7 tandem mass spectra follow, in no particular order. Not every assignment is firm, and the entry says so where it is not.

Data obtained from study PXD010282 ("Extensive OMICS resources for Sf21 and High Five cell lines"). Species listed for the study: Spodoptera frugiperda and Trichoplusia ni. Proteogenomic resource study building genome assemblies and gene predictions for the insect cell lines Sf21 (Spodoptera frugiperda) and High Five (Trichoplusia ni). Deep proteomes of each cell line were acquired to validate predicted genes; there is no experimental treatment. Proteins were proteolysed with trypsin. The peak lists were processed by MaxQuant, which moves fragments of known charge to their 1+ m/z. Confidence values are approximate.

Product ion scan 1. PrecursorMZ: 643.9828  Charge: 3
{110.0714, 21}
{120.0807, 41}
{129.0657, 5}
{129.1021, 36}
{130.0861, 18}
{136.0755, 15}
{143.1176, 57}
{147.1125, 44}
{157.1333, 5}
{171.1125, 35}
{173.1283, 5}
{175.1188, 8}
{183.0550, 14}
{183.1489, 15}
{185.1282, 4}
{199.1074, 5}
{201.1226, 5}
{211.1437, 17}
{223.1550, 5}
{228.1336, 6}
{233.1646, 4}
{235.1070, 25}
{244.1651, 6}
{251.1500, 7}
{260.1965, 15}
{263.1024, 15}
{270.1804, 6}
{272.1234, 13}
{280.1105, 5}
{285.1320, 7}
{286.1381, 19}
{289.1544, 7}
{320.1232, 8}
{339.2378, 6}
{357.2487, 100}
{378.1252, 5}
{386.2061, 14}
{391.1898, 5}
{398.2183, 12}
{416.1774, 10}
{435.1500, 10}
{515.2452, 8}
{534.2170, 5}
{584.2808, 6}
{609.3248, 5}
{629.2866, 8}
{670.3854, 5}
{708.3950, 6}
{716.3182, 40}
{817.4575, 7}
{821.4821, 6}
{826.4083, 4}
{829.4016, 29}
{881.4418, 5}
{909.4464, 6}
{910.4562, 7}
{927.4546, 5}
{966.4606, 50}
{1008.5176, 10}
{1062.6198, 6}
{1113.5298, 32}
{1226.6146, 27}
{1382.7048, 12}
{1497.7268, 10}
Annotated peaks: 147.1125 -> y1 +K, 416.1774 -> y4 +N(-17.03)GD, 515.2452 -> y5 +V, 629.2866 -> y6 +N, 716.3182 -> y7 +S, 829.4016 -> y8 +I, 966.4606 -> y9 +H, 1113.5298 -> y10 +F, 1226.6146 -> y11 +L, 1382.7048 -> y13 +GV, 1497.7268 -> y14 +D, 171.1125 -> b2 +VA, 286.1381 -> b3 +D, 129.1021 -> y1-H2O, 130.0861 -> y1-NH3, 143.1176 -> a2, 173.1283 -> int(IS-CO), 201.1226 -> int(IS), 223.1550 -> int(HI-CO), 235.1070 -> int(DF-CO), 251.1500 -> int(HI), 263.1024 -> int(DF), 270.1804 -> int(GVL), 272.1234 -> int(DGV), 285.1320 -> int(FH), 320.1232 -> int(FDG), 398.2183 -> int(LFH), 435.1500 -> int(DFDG), 110.0714 -> immonium H, 120.0807 -> immonium F
Candidate: VADFDGVLFHISNVN(-17.03)GDK
Match probability: 65%
Other candidates: VADFDGVLFHISN(-17.03)VNGDK (prob. 5%)

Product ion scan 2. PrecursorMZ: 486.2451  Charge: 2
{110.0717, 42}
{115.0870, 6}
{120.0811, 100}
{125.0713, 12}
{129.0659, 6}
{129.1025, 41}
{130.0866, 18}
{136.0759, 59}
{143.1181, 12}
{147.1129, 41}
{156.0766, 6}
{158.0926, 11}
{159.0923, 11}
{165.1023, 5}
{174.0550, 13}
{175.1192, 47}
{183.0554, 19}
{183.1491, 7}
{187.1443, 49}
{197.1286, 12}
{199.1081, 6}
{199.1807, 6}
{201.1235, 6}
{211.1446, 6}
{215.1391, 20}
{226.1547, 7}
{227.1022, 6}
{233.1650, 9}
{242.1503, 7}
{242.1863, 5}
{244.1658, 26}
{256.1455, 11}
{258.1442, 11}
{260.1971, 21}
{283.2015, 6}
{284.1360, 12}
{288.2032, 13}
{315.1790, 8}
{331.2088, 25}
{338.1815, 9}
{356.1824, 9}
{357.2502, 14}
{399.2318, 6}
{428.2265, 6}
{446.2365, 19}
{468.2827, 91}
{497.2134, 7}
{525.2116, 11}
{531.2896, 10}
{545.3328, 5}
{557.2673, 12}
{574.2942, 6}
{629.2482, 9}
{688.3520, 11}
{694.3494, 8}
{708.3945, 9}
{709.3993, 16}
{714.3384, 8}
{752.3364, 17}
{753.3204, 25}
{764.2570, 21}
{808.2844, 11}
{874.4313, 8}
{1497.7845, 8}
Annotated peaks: 147.1129 -> y1 +K, 244.1658 -> y2 +P, 357.2502 -> y3 +L, 688.3520 -> y6 +TDD, 874.4313 -> y7 +W, 284.1360 -> b2 +PW, 129.1025 -> y1-H2O, 130.0866 -> y1-NH3, 226.1547 -> y2-H2O, 256.1455 -> a2, 159.0923 -> immonium W
Candidate: PWTDDLPK
Match probability: 80%
Other candidates: nothing close

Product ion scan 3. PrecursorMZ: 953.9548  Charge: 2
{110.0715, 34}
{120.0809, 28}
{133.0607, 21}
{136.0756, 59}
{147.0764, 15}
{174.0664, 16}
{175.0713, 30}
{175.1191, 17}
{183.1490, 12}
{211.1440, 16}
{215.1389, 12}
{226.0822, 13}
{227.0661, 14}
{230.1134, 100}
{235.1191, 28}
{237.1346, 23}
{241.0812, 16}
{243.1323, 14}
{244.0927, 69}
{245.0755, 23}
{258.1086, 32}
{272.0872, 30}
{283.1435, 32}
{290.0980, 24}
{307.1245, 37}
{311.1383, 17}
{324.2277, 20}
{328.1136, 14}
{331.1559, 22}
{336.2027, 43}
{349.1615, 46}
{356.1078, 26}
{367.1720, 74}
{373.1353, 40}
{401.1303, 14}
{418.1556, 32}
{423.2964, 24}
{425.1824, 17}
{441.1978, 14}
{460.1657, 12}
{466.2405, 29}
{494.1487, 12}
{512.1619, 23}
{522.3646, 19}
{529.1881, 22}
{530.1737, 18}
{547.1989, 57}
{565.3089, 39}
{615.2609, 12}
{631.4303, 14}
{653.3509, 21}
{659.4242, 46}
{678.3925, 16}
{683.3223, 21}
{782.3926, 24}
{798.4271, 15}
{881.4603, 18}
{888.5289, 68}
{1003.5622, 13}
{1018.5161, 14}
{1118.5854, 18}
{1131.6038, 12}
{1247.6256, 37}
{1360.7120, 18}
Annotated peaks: 133.0607 -> y1 +N, 230.1134 -> y2 +P, 367.1720 -> y3 +H, 466.2405 -> y4 +V, 565.3089 -> y5 +V, 678.3925 -> y6 +L, 888.5289 -> y8 +PL, 1003.5622 -> y9 +D, 1118.5854 -> y10 +D, 1247.6256 -> y11 +E, 1360.7120 -> y12 +I, 175.0713 -> b2 +SS, 290.0980 -> b3 +D, 418.1556 -> b4 +Q, 547.1989 -> b5 +E, 349.1615 -> y3-H2O, 272.0872 -> b3-H2O, 401.1303 -> b4-NH3, 529.1881 -> b5-H2O, 530.1737 -> b5-NH3, 147.0764 -> a2, 183.1490 -> int(PL-CO), 211.1440 -> int(PL), 215.1389 -> int(EI-CO), 227.0661 -> int(ED-H2O), 235.1191 -> int(HP), 237.1346 -> int(VH), 243.1323 -> int(EI), 244.0927 -> int(DQ), 245.0755 -> int(ED), 258.1086 -> int(QE), 324.2277 -> int(PLL), 328.1136 -> int(DDP), 336.2027 -> int(VVH), 373.1353 -> int(DQE), 423.2964 -> int(PLLV), 441.1978 -> int(DDPL), 460.1657 -> int(SDQE), 522.3646 -> int(PLLVV), 659.4242 -> int(PLLVVH), 110.0715 -> immonium H
Candidate: SSDQEIEDDPLLVVHPN
Match probability: 99%
Other candidates: nothing close
Precursor mass error: -0.3 ppm
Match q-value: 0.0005
Cleavage: one end was not made by the enzyme

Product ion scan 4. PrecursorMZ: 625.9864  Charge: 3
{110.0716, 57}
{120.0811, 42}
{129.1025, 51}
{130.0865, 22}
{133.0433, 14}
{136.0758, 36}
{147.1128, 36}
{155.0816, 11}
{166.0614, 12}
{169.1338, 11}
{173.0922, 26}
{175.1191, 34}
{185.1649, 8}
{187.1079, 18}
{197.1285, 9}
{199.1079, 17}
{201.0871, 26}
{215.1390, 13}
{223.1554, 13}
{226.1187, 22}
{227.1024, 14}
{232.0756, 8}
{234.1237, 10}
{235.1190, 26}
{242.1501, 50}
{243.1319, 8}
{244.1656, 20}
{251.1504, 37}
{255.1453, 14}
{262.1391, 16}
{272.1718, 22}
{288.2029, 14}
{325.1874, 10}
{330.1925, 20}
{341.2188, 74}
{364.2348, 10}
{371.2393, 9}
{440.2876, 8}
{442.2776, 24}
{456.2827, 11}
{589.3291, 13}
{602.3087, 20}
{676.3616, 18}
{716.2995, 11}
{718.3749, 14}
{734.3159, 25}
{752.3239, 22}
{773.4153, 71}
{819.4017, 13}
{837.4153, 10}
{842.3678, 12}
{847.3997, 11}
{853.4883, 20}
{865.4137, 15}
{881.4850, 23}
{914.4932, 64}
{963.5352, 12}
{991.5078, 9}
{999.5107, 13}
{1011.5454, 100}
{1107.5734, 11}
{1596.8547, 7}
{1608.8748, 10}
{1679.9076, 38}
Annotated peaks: 147.1128 -> y1 +K, 589.3291 -> y5, 718.3749 -> y6 +E, 914.4932 -> y8 +PV, 1011.5454 -> y9 +P, 235.1190 -> b2 +HP, 752.3239 -> b7, 865.4137 -> b8 +I, 129.1025 -> y1-H2O, 130.0865 -> y1-NH3, 330.1925 -> b3-H2O, 734.3159 -> b7-H2O, 847.3997 -> b8-H2O, 837.4153 -> a8, 110.0716 -> immonium H
Candidate: HPLN(+0.98)SDSIPPVENNTIK
Match probability: 80%
Other candidates: nothing close

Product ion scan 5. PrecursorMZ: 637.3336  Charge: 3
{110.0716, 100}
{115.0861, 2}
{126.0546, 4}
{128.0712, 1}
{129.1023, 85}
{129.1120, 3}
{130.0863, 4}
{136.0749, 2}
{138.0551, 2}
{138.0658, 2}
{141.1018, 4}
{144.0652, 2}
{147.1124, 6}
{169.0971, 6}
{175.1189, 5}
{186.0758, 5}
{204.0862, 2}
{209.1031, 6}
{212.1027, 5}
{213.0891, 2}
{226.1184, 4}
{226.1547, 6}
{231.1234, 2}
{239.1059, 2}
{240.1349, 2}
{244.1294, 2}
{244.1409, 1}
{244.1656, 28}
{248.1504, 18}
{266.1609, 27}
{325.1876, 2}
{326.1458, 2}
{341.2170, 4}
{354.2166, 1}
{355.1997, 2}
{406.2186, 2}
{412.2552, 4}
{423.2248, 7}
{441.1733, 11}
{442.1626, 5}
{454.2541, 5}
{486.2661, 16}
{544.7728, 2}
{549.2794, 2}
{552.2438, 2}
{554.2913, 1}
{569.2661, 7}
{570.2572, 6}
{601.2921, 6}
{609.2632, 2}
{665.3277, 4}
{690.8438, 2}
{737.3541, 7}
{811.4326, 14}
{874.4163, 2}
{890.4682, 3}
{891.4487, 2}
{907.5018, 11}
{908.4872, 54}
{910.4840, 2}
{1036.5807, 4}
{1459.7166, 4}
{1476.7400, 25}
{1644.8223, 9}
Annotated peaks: 147.1124 -> y1 +K, 244.1656 -> y2 +P, 486.2661 -> y4 +NQ, 601.2921 -> y5 +N(+0.98), 811.4326 -> y7 +PL, 406.2186 -> y7 2+, 908.4872 -> y8 +P, 1036.5807 -> y9 +K, 1476.7400 -> y13, 1644.8223 -> y15 +PA, 266.1609 -> b2 +HK, 874.4163 -> b8, 129.1023 -> y1-H2O, 130.0863 -> y1-NH3, 226.1547 -> y2-H2O, 355.1997 -> y3-NH3, 891.4487 -> y8-NH3, 1459.7166 -> y13-NH3, 248.1504 -> b2-H2O, 141.1018 -> int(PA-CO), 169.0971 -> int(PA), 212.1027 -> int(PN), 226.1184 -> int(QP), 244.1294 -> int(DK), 326.1458 -> int(PNN), 423.2248 -> int(PPLN(+0.98)), 441.1733 -> int(PNND), 569.2661 -> int(PNNDK), 609.2632 -> int(PAPNND), 665.3277 -> int(PPLN(+0.98)NQ), 110.0716 -> immonium H
Candidate: HKPAPNNDKPPLN(+0.98)NQPK
Match probability: 95%
Other candidates: nothing close
Precursor mass error: -0.9 ppm
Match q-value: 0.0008

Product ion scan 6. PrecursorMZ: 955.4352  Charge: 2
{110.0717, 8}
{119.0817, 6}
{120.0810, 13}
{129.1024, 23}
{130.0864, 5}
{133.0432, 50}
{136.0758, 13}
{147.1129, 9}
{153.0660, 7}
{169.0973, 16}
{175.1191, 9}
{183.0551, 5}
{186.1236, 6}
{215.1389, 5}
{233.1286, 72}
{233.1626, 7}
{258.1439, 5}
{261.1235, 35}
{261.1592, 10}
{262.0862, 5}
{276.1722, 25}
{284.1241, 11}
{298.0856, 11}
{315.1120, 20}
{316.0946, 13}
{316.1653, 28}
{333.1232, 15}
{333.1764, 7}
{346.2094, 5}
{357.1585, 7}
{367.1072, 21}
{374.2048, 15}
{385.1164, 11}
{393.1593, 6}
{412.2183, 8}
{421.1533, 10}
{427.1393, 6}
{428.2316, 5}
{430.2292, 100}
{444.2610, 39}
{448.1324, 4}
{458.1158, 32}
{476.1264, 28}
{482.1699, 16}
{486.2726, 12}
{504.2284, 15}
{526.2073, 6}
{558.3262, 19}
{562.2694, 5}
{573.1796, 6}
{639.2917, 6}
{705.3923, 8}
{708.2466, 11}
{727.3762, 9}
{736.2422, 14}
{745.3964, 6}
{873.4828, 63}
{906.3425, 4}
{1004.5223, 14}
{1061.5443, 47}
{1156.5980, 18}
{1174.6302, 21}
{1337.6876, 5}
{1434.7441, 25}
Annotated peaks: 147.1129 -> y1 +K, 333.1764 -> y3 +GE, 430.2292 -> y4 +P, 558.3262 -> y5 +K, 705.3923 -> y6 +F, 873.4828 -> y8 +PA, 1004.5223 -> y9 +M, 1061.5443 -> y10 +G, 1174.6302 -> y11 +L, 1337.6876 -> y12 +Y, 1434.7441 -> y13 +P, 316.0946 -> b3 +C(+39.99)AT, 476.1264 -> b4 +C(+57.02), 573.1796 -> b5 +P, 736.2422 -> b6 +Y, 906.3425 -> b8 +LG, 129.1024 -> y1-H2O, 130.0864 -> y1-NH3, 258.1439 -> y2-H2O, 412.2183 -> y4-H2O, 298.0856 -> b3-H2O, 458.1158 -> b4-H2O, 448.1324 -> a4, 708.2466 -> a6, 169.0973 -> int(PA), 233.1286 -> int(PY-CO), 261.1235 -> int(PY), 262.0862 -> int(TC(+57.02)), 276.1722 -> int(FK), 284.1241 -> int(PGE), 315.1120 -> int(ATC(+57.02)-H2O), 316.1653 -> int(PAF), 333.1232 -> int(ATC(+57.02)), 357.1585 -> int(GMPA), 374.2048 -> int(PYL), 421.1533 -> int(C(+57.02)PY), 444.2610 -> int(PAFK), 562.2694 -> int(PYLGM), 120.0810 -> immonium F, 133.0432 -> immonium C(cam), 136.0758 -> immonium Y
Candidate: C(+39.99)ATC(+57.02)PYLGMPAFKPGEK
Match probability: 70%
Other candidates: nothing close

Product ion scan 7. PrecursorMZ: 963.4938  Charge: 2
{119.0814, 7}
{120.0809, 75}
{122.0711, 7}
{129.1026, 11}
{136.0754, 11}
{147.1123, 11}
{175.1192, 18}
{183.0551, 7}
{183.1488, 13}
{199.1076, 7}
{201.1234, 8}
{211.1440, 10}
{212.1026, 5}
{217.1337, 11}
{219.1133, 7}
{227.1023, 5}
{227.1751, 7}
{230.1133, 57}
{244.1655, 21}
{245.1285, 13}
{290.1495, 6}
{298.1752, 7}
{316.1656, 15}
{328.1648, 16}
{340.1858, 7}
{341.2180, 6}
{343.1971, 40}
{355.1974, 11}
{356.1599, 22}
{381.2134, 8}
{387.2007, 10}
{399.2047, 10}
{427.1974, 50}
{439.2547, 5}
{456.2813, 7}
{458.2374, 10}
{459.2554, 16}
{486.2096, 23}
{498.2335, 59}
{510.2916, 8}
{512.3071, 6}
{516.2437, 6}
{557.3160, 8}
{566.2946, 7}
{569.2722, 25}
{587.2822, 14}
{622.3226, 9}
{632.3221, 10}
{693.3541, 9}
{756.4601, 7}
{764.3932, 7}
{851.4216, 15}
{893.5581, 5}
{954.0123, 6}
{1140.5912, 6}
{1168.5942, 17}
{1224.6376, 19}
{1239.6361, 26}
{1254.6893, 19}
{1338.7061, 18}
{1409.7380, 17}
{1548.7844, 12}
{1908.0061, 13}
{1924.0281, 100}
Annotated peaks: 147.1123 -> y1 +K, 244.1655 -> y2 +P, 459.2554 -> y4 +SQ, 622.3226 -> y5 +Y, 693.3541 -> y6 +A, 764.3932 -> y7 +A, 851.4216 -> y8 +S, 1168.5942 -> y11 +GFL, 1239.6361 -> y12 +A, 1338.7061 -> y13 +V, 1409.7380 -> y14 +A, 227.1023 -> b2 +EP, 516.2437 -> b5 +FAA, 587.2822 -> b6 +A, 129.1026 -> y1-H2O, 355.1974 -> y3-NH3, 356.1599 -> b3-H2O, 427.1974 -> b4-H2O, 498.2335 -> b5-H2O, 569.2722 -> b6-H2O, 199.1076 -> a2, 201.1234 -> int(LS), 212.1026 -> int(SAA-H2O), 217.1337 -> int(PF-CO), 219.1133 -> int(FA), 230.1133 -> int(SAA), 245.1285 -> int(PF), 290.1495 -> int(FAA), 316.1656 -> int(PFA), 343.1971 -> int(LSAA), 387.2007 -> int(PFAA), 458.2374 -> int(PFAAA), 120.0809 -> immonium F, 136.0754 -> immonium Y
Candidate: EPFAAAVAGFLSAAYSQPK picked at isotope +1
Match probability: 99%
Other candidates: nothing close
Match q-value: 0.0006